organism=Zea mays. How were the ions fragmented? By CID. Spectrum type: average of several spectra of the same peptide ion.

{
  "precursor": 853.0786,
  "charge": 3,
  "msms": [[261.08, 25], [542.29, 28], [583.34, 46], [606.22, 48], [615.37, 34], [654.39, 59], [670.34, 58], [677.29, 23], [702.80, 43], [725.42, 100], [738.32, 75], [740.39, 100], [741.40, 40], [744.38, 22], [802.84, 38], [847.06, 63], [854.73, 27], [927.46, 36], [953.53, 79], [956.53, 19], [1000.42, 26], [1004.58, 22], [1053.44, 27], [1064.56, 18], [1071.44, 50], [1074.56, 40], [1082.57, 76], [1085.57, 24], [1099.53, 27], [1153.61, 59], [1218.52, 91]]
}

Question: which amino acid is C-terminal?
Lysine, K.

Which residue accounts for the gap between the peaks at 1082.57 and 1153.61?
Gap: 71.04 | Match: alanine (A) | Residue mass: 71.04

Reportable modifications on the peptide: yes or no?
Modifications to report: none.

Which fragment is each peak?
725.42: y7, 1218.52: b11, 953.53: y9, 1082.57: y10, 738.32: b13^2+, 847.06: p-H2O^3+, 1153.61: y11, 654.39: y6, 670.34: y12^2+, 1071.44: b10, 606.22: b5, 583.34: y5, 702.80: b12^2+, 802.84: b14^2+, 1053.44: b10-H2O, 1099.53: y20^2+, 1000.42: b9, 261.08: b2, 1064.56: y10-H2O

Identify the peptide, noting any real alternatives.
EMVDMVHSAAFWAEVEAAHSLVK
Probability correct: 99%
Next best: none close

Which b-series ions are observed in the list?
b2, b5, b9, b10, b11, b12, b13 and b14.

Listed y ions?
y5, y6, y7, y9, y10, y11, y12 and y20.

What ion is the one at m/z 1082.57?
Ion: y10. m/z: 1082.57. Corresponds to the last 10 residues (EVEAAHSLVK), charge 1+.